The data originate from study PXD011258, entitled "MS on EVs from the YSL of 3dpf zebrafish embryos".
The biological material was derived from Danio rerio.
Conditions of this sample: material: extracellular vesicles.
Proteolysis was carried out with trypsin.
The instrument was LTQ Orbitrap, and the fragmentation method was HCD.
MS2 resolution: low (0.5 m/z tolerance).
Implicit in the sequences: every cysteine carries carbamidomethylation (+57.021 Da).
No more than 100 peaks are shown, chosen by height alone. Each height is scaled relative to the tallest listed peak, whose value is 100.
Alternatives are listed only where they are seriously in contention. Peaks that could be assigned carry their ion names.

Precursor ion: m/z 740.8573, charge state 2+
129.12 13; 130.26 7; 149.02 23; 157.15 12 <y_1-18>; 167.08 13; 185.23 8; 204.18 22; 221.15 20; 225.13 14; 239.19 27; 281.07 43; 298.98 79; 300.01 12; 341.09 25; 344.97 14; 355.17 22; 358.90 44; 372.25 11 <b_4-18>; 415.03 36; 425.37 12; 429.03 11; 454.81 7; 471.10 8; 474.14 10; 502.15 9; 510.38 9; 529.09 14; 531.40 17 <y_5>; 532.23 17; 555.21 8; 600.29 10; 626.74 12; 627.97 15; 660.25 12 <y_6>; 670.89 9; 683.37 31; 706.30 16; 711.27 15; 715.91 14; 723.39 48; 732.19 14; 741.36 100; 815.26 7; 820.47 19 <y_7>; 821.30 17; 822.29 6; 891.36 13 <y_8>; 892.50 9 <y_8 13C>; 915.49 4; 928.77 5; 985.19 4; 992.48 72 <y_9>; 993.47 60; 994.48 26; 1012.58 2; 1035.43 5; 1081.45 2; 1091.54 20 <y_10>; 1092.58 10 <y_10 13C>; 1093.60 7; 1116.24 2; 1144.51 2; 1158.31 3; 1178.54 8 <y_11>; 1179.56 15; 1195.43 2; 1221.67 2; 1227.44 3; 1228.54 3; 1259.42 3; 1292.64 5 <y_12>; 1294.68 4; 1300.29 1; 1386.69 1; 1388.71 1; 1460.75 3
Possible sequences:
  STNSVTACEGSVLR, 99%
Mods: only the fixed ones
Chemical formula: C58H101N19O24S
Mass error: +0.9 ppm
Matched intensity: 17%
Backbone bonds with an ion: 8 of 13
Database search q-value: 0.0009
Measured neutral mass: 1479.700 Da